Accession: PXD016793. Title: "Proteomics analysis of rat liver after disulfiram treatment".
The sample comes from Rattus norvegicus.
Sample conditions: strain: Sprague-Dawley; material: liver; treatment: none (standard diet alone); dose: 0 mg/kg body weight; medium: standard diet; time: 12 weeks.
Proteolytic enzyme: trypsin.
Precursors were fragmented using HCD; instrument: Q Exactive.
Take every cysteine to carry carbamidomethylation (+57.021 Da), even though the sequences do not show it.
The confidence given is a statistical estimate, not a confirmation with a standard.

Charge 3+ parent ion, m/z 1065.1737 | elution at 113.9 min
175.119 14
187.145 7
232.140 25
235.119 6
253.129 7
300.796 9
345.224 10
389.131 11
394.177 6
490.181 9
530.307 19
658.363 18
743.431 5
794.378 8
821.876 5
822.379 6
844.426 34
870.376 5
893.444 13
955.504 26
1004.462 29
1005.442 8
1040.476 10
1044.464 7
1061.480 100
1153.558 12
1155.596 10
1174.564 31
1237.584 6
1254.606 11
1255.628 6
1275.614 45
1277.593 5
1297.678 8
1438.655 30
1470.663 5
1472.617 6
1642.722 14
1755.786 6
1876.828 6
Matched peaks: 175.119 (y1), 232.140 (y2), 345.224 (y3), 389.131 (internal-TDGD), 530.307 (y5), 658.363 (y6), 794.378 (b8), 821.876 (b16²⁺), 822.379 (b16²⁺ M+1), 844.426 (y8), 893.444 (b9), 1004.462 (y9), 1040.476 (b10), 1044.464 (y10-NH3), 1061.480 (y10), 1153.558 (b11), 1174.564 (y11), 1237.584 (b12-NH3), 1254.606 (b12), 1275.614 (y12), 1438.655 (y13), 1470.663 (b14), 1642.722 (b16)
Candidate: VASGNDHLVM(+15.99)LTTDGDLYTLGCGEQGQLGR
P(correct): 99%
Mods: oxidation on M10; Molecular formula: C132H213N39O49S2; Error: +5.5 ppm; Cleavages seen: 18 of 29; Observed mass: 3192.499 Da; Residues whose order the peaks leave open: V1-L8, T13-D14, G15-D16, G23-E24, G26-Q27